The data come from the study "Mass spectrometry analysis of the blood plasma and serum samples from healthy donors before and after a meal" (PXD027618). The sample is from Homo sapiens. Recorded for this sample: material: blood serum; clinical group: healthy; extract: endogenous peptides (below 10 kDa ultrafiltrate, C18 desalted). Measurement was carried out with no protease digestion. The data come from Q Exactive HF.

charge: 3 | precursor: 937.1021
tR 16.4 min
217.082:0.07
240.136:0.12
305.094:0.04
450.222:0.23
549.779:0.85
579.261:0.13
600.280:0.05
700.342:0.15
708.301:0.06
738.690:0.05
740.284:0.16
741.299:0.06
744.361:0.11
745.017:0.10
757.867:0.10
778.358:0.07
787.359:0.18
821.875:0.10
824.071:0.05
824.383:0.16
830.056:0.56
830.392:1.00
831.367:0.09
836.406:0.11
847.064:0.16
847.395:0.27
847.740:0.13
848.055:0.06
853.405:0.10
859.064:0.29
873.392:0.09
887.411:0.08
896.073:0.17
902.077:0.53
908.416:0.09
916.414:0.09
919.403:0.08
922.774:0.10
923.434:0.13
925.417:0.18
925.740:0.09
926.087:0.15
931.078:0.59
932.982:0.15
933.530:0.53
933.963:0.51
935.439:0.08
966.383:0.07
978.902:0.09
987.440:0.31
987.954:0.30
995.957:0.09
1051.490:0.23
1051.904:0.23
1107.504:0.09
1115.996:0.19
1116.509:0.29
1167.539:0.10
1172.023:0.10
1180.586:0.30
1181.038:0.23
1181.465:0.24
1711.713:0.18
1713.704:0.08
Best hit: LPSRRMQNDTAENETTEKEEKSES (0.90)
Share of listed intensity explained: 39%; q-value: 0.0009; Source protein: Caldesmon (CALD1, Q05682); Species: Homo sapiens; Neutral mass: 2808.284 Da
Assignments: 549.779: b9++ | 931.078: parent-H2O+++ | 987.440: b17++ | 987.954: b17++ isotope | 1180.586: b20++ | 1116.509: b19++ isotope | 847.395: y15-H2O++ | 1051.490: b18++ | 450.222: y4 | 1115.996: b19++ | 1711.713: y15 | 700.342: b12++ | 579.261: y5 | 836.406: y7 | 821.875: b14++ | 1172.023: b20-NH3++ | 1167.539: y10 | 978.902: b17-NH3++ | 1107.504: b19-NH3++ | 217.082: y2-H2O | 708.301: y6 | 600.280: b10++